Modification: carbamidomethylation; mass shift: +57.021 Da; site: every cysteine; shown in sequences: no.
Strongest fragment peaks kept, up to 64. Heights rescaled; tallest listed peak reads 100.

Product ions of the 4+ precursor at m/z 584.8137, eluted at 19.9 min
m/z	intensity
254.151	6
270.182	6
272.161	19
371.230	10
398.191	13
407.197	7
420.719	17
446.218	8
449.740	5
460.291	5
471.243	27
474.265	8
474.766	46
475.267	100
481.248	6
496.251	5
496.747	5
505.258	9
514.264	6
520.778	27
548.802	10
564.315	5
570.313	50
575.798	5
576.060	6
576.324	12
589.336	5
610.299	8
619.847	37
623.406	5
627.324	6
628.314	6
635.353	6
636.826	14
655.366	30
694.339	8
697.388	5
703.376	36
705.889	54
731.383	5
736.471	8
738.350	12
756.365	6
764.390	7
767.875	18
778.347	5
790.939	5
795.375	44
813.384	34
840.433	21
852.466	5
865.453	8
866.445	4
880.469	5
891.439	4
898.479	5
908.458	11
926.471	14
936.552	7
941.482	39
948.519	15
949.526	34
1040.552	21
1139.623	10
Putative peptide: EVNREQGITAVVVTHNETLAR - high, 99%
Mods: none
Molecular formula: C98H166N32O34
Calculated mass: 2335.2244 Da
Error: +0.5 ppm
Matched intensity: 62%
Bond coverage: 13 of 20
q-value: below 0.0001
Precursor neutral mass: 2335.226 Da
Residues whose order the peaks leave open: E1-E5, T18-R21
Annotated peaks:
m/z 254.151: internal GIT-18
m/z 270.182: internal AVV
m/z 272.161: internal GIT
m/z 371.230: internal TAVV
m/z 398.191: b7-18^2
m/z 407.197: b7^2
m/z 420.719: y7^2
m/z 460.291: y4
m/z 471.243: y8^2
m/z 481.248: b4-18
m/z 505.258: b9-18^2
m/z 514.264: b9^2
m/z 520.778: y9^2
m/z 570.313: y10^2
m/z 589.336: y5
m/z 610.299: b5-18
m/z 619.847: y11^2
m/z 628.314: b5
m/z 655.366: y12^2
m/z 703.376: y6
m/z 705.889: y13^2
m/z 738.350: b6-18
m/z 756.365: b6
m/z 790.939: y15^2
m/z 795.375: b7-18
m/z 813.384: b7
m/z 840.433: y7
m/z 865.453: b16-18^2
m/z 898.479: a8
m/z 908.458: b8-18
m/z 926.471: b8
m/z 941.482: y8
m/z 1040.552: y9
m/z 1139.623: y10

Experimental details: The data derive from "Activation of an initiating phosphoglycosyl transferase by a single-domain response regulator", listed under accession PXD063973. The sample material stems from Myxococcus xanthus DK 1622. Sample conditions: strain: DK1622 background; material: cells. Digestion of the proteins employed trypsin. Note that the data were acquired on Orbitrap Exploris 480 with HCD fragmentation.